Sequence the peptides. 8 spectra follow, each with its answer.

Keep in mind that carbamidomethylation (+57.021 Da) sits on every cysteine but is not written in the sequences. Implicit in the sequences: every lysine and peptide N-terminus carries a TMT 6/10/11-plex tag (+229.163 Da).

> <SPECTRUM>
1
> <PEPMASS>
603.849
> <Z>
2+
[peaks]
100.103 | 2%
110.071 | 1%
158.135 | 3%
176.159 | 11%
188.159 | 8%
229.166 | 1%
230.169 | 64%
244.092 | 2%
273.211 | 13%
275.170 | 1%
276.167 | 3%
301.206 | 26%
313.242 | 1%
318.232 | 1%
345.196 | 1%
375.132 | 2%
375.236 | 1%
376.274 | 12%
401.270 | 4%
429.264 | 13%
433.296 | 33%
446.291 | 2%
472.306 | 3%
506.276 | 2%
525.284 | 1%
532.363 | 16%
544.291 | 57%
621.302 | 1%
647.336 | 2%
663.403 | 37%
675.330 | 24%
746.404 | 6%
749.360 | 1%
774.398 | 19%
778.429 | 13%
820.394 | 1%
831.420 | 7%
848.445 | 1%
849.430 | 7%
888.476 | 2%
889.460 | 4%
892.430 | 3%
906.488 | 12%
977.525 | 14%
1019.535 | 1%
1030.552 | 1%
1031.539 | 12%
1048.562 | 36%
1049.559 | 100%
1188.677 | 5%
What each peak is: intact tag at 230.169, internal-QD at 244.092, a1 at 273.211, b1 at 301.206, internal-QDM at 375.132, y1 at 376.274, a2 at 401.270, b2 at 429.264, y2 at 433.296, y3 at 532.363, b3 at 544.291, a4 at 647.336, y4 at 663.403, b4 at 675.330, a5 at 746.404, b5 at 774.398, y5 at 778.429, b6 at 831.420, y6-H2O at 888.476, y6-NH3 at 889.460, y6 at 906.488
Possible peptides:
#1 AQDMVGK, 0.99
Formula: C46[13C]8H93N11[15N]2O15S
Observed mass: 1205.683 Da

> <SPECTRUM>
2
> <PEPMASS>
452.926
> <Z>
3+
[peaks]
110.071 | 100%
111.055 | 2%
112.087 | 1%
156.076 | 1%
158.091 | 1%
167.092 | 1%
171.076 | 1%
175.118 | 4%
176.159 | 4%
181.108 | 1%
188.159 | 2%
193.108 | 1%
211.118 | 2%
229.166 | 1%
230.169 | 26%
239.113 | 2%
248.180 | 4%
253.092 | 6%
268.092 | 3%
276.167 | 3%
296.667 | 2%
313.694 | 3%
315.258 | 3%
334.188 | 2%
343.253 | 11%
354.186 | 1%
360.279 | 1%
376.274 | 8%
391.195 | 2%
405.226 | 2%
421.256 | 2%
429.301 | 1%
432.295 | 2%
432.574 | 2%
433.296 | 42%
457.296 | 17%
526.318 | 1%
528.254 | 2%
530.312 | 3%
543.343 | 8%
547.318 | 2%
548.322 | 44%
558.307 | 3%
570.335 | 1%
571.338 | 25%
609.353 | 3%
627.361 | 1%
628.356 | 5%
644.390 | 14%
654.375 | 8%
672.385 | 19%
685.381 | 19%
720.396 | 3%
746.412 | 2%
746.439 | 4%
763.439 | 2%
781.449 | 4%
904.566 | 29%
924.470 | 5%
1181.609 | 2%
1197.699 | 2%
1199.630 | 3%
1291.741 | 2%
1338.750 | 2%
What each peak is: imm. H at 110.071, internal-TH-CO at 211.118, intact tag at 230.169, internal-TH at 239.113, internal-HD at 253.092, a1 at 315.258, y4-H2O²⁺ at 334.188, b1 at 343.253, y1 at 376.274, b5²⁺ at 405.226, a2 at 429.301, y2 at 433.296, b2 at 457.296, y3-H2O at 530.312, a3 at 543.343, y3 at 548.322, b3 at 571.338, a4 at 644.390, b4-H2O at 654.375, b4 at 672.385, y4 at 685.381, b6 at 924.470
Possible peptides:
#1 LNNTHDGK, 0.99
Formula: C52[13C]8H99N15[15N]2O18
Observed mass: 1355.756 Da

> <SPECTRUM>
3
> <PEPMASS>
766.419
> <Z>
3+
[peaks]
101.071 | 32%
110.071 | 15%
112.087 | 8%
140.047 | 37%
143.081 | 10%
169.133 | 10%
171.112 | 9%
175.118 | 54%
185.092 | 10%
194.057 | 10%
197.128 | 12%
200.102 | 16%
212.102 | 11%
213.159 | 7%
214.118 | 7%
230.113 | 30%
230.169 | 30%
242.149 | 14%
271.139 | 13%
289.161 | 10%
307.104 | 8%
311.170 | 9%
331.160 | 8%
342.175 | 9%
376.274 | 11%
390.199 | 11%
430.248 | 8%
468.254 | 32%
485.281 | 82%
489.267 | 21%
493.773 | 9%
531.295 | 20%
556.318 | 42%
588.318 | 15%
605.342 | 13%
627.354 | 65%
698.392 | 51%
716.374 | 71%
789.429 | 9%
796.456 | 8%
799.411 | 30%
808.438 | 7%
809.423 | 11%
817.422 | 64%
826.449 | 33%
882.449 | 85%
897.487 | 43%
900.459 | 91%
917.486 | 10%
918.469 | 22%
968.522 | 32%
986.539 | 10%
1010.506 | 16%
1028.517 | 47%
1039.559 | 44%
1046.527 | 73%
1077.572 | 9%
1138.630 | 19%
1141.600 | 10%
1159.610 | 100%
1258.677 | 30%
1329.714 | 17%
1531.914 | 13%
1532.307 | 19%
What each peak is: imm. Q at 101.071, imm. R-NH3 at 112.087, internal-AA at 143.081, internal-PV-CO at 169.133, internal-VA at 171.112, y1 at 175.118, internal-PV at 197.128, internal-AQ at 200.102, internal-QT-H2O at 212.102, internal-LV at 213.159, internal-VN at 214.118, internal-QT at 230.113, intact tag at 230.169, internal-QL at 242.149, internal-AAQ at 271.139, y2 at 289.161, internal-PVN at 311.170, internal-QTT at 331.160, internal-AAAQ at 342.175, b2 at 430.248, y4-NH3 at 468.254, y4 at 485.281, b3 at 531.295, y5 at 556.318, b4 at 588.318, y6 at 627.354, y7 at 698.392, b5 at 716.374, a6 at 789.429, b6-H2O at 799.411, y8-NH3 at 809.423, b6 at 817.422, y8 at 826.449, y9 at 897.487, b7-H2O at 900.459, b7 at 918.469, y10 at 968.522, b8-H2O at 1028.517, y11 at 1039.559, b8 at 1046.527, y12 at 1138.630, b9-H2O at 1141.600, b9 at 1159.610, b10 at 1258.677, b11 at 1329.714
Possible peptides:
#1 EATGQTTQLVAAAQAAAPVNR, 0.99
Formula: C94[13C]4H166N29[15N]O33
Observed mass: 2296.235 Da

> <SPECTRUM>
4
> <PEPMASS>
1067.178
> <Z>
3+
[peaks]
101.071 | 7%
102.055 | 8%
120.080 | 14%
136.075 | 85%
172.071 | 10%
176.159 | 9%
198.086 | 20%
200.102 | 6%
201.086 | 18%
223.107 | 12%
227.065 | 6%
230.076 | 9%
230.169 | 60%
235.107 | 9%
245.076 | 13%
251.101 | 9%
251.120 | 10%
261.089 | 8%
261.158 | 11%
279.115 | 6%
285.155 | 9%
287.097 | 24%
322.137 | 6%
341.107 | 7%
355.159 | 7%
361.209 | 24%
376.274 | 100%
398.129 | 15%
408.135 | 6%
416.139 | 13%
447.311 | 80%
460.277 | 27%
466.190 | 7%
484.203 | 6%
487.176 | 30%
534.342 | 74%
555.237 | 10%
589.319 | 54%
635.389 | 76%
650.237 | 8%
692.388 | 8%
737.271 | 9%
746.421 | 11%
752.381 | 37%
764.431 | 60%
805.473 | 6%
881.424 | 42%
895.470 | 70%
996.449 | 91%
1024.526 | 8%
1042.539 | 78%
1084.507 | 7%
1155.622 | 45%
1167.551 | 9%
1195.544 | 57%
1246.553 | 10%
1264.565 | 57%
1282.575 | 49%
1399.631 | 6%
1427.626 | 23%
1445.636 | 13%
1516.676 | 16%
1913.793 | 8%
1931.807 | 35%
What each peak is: imm. Q at 101.071, imm. E at 102.055, imm. F at 120.080, imm. Y at 136.075, internal-NG at 172.071, internal-AQ at 200.102, internal-AE at 201.086, internal-SY-CO at 223.107, internal-ED-H2O at 227.065, internal-DN at 230.076, intact tag at 230.169, internal-YA at 235.107, internal-ED at 245.076, internal-SY at 251.101, internal-FM-CO at 251.120, internal-ME at 261.089, internal-LF at 261.158, internal-FM at 279.115, internal-NGL at 285.155, internal-DNG at 287.097, internal-SYA at 322.137, b1 at 361.209, y1 at 376.274, internal-EDNG at 416.139, y2 at 447.311, b2 at 460.277, y3 at 534.342, b3 at 589.319, y4 at 635.389, y5-H2O at 746.421, b4 at 752.381, y5 at 764.431, b5 at 881.424, y6 at 895.470, b6 at 996.449, y7-H2O at 1024.526, y7 at 1042.539, y8 at 1155.622, a8 at 1167.551, b8 at 1195.544, b9-H2O at 1264.565, b9 at 1282.575, b10-H2O at 1427.626, b10 at 1445.636, b11 at 1516.676, b15-H2O at 1913.793, b15 at 1931.807
Possible peptides:
#1 MVEYEDAQSYAEDNGLLFMETSAK, 0.99
Formula: C134[13C]8H217N29[15N]2O48S2
Observed mass: 3198.512 Da

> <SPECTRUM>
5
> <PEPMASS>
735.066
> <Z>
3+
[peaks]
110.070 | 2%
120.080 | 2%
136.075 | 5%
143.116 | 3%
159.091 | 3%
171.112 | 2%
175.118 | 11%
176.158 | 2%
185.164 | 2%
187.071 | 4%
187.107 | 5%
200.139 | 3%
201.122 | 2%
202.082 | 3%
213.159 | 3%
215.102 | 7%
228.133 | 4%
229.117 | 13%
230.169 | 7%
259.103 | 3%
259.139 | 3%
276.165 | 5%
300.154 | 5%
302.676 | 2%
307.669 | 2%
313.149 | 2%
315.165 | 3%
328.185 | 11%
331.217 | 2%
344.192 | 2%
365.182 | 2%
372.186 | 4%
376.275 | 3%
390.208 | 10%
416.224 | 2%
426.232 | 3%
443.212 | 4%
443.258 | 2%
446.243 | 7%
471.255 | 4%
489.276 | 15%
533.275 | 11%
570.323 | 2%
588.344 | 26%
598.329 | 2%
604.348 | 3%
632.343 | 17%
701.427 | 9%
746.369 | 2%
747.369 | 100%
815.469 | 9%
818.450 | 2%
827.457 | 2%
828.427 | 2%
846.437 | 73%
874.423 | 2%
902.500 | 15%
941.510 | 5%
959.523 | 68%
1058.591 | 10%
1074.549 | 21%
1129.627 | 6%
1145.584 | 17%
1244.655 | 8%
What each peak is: internal-AV-CO at 143.116, internal-AV at 171.112, y1 at 175.118, internal-VL-CO at 185.164, internal-DA at 187.071, internal-SV at 187.107, internal-NI-CO at 200.139, internal-LD-CO at 201.122, internal-SN at 202.082, internal-VL at 213.159, internal-VD at 215.102, internal-NI at 228.133, internal-LD at 229.117, intact tag at 230.169, internal-GSN at 259.103, y2-NH3 at 259.139, y2 at 276.165, internal-LDA at 300.154, internal-SNI at 315.165, internal-DVL at 328.185, b1 at 331.217, internal-GSNI at 372.186, y3 at 390.208, internal-DVLD at 443.212, b2 at 446.243, y9-H2O²⁺ at 471.255, y4 at 489.276, b3 at 533.275, y5 at 588.344, a4 at 604.348, b4 at 632.343, y6 at 701.427, b5 at 747.369, y7 at 815.469, b6-H2O at 828.427, b6 at 846.437, y8 at 902.500, b7-H2O at 941.510, b7 at 959.523, y10 at 1058.591, b8 at 1074.549, y11 at 1129.627, b9 at 1145.584, b10 at 1244.655
Possible peptides:
#1 TDSVDVLDAVGSNIVVNTR, 0.99
Formula: C90[13C]4H160N25[15N]O34
Observed mass: 2202.176 Da

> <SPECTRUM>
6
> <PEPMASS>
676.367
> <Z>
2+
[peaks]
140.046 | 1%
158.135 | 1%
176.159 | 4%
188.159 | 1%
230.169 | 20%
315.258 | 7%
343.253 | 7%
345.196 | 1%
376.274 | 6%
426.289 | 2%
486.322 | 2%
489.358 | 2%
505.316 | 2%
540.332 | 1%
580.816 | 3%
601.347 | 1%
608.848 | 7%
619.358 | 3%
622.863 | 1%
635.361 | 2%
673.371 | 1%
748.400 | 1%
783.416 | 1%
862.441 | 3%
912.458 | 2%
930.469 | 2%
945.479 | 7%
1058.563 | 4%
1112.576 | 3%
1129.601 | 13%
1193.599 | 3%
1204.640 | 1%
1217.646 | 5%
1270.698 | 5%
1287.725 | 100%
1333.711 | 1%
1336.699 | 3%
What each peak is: intact tag at 230.169, a1 at 315.258, b1 at 343.253, y1 at 376.274, b2-CH4SO at 426.289, y2 at 505.316, b3-CH4SO at 540.332, y3-H2O at 601.347, y3 at 619.358, y4 at 748.400, b5-CH4SO at 783.416, y5 at 862.441, b6-CH4SO at 912.458, y6-CH4SO at 945.479
Possible peptides:
#1 LM[+15.9949]NENEK, 0.90
Formula: C51[13C]8H100N12[15N]2O19S
Observed mass: 1350.719 Da

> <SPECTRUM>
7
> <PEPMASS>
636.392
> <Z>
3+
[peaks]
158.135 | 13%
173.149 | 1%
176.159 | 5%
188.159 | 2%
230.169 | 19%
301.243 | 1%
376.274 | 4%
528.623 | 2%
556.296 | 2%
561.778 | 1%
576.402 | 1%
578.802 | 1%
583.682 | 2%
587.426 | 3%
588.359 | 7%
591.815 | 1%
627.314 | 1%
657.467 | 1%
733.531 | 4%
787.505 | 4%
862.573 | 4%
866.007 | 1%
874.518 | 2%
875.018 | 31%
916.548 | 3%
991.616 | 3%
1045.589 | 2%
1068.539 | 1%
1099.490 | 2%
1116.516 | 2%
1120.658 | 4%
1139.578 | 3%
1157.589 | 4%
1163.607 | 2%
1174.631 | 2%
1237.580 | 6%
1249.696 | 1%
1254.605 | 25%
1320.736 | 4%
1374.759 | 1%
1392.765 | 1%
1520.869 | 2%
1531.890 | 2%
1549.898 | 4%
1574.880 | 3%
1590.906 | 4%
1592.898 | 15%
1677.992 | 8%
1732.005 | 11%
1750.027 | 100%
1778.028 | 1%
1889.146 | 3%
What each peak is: intact tag at 230.169, y1 at 376.274, b1 at 587.426, y2 at 733.531, b3 at 787.505, y3 at 862.573, b4 at 916.548, y4 at 991.616, b5 at 1045.589, y5 at 1120.658, b6 at 1174.631, y6 at 1249.696, y7 at 1320.736, b7 at 1531.890
Possible peptides:
#1 KAEEEEKK, 0.90
Formula: C73[13C]16H151N15[15N]4O25
Observed mass: 1906.154 Da

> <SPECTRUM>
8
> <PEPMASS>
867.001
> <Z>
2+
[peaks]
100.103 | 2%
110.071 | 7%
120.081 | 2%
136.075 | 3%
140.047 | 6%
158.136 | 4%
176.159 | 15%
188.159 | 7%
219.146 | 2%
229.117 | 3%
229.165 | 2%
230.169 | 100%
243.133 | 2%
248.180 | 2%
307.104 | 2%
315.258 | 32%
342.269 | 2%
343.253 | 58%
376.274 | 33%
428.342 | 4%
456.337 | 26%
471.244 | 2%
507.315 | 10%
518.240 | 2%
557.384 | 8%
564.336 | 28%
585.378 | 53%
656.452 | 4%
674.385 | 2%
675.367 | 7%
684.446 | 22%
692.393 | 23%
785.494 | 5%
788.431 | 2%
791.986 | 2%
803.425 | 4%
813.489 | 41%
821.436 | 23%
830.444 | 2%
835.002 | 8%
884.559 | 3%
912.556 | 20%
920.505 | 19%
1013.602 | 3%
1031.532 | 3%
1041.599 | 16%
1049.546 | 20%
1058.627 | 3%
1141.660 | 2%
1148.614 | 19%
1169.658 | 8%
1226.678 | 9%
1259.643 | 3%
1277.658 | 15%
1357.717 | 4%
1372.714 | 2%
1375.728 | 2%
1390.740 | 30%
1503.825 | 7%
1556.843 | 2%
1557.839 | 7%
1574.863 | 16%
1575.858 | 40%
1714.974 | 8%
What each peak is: internal-EV at 229.117, intact tag at 230.169, internal-LE at 243.133, a1 at 315.258, b1 at 343.253, y1 at 376.274, a2 at 428.342, b2 at 456.337, internal-LEVE at 471.244, y2 at 507.315, a3 at 557.384, y3 at 564.336, b3 at 585.378, a4 at 656.452, y4-H2O at 674.385, y4-NH3 at 675.367, b4 at 684.446, y4 at 692.393, a5 at 785.494, y5-H2O at 803.425, b5 at 813.489, y5 at 821.436, a6 at 884.559, b6 at 912.556, y6 at 920.505, a7 at 1013.602, y7-H2O at 1031.532, b7 at 1041.599, y7 at 1049.546, a8 at 1141.660, y8 at 1148.614, b8 at 1169.658, b9 at 1226.678, y9-H2O at 1259.643, y9 at 1277.658, b10 at 1357.717, y10 at 1390.740
Possible peptides:
#1 ILEVEVEQGMK, 0.99
Formula: C71[13C]8H135N15[15N]2O23S
Observed mass: 1731.987 Da

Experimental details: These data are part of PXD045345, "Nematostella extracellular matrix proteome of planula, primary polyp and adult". This one is from Nematostella vectensis. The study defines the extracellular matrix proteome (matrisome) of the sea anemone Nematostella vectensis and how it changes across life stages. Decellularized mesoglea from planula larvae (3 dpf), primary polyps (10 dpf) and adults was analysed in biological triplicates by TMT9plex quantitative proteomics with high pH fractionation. Digestion protease: trypsin. Data were collected on Q Exactive.